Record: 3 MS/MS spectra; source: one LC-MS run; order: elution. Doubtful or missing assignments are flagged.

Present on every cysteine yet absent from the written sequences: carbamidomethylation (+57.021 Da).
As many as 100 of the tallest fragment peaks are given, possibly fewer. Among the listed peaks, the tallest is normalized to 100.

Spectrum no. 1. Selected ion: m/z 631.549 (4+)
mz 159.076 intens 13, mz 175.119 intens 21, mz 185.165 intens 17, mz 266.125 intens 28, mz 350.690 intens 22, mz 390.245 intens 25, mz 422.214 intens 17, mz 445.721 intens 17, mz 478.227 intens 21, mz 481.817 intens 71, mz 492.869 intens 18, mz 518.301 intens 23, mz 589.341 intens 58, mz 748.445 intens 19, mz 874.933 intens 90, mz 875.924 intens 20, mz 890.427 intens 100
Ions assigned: y1 +R 175.119; y3 +SK 390.245; y4 +Q 518.301; y5 +A 589.341; y8 +GDE 890.427; y8(2+) 445.721; b2 +HQ 266.125; b4 +GV 422.214; y6-18(2+) 350.690
Ranked matches:
  HQGVM[Oxidation]VGMGQKDSYVGDEAQSKR (90%)
Calculated mass: 2522.1642 Da

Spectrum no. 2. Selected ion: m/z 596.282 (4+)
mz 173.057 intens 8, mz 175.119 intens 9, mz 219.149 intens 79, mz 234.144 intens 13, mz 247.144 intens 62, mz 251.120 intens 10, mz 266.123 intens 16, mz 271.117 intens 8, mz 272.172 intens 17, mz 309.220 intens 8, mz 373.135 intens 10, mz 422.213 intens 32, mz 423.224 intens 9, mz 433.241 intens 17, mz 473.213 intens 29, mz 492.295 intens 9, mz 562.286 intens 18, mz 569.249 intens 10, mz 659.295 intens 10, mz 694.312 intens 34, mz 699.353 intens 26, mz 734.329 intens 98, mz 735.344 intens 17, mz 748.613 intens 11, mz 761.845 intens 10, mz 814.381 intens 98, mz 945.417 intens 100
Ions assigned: y2 +SK 234.144; y4 +AQ 433.241; y5 +E 562.286; y7 +GD 734.329; b2 +HQ 266.123; b4 +GV 422.213; b5 +M[Oxidation] 569.249; y6-18 659.295; internal GDEA 373.135
Ranked matches:
  HQGVM[Oxidation]VGMGQKDSYIGDEAQSK with an M+1 precursor (75%)
  HQGVMVGM[Oxidation]GQKDSYIGDEAQSK with an M+1 precursor (10%)

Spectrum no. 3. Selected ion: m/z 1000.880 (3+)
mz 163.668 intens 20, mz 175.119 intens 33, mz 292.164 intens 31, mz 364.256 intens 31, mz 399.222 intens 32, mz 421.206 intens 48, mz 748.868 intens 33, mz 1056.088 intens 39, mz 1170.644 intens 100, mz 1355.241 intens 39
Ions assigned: y1 +R 175.119; y19(2+) 1056.088; y24(2+) 1355.241; b2 +YK 292.164; b3 +E 421.206; b10-17 1170.644; internal LGLD 399.222
Ranked matches:
  YKELQDIIAILGLDELSEEDRLVVAR (10%)
  YKELQDIIAILGLD[Methyl]ELSEDDRLVVAR (10%)
  YKELQDIIAILGLDELSED[Methyl]DRLVVAR (10%)
  YKELQDIIAILGLDELSEDD[Methyl]RLVVAR (10%)

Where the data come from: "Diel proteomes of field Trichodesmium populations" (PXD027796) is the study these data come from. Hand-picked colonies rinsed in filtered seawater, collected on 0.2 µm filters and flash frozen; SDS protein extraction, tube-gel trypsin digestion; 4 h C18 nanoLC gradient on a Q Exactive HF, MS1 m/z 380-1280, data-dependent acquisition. Recorded for this sample: organism: Trichodesmium; material: colonies of mixed morphology; setting: open ocean surface, subtropical Atlantic; extract: SDS protein extract, tryptic digest. The peptides result from digestion with trypsin. Which instrument? Q Exactive HF.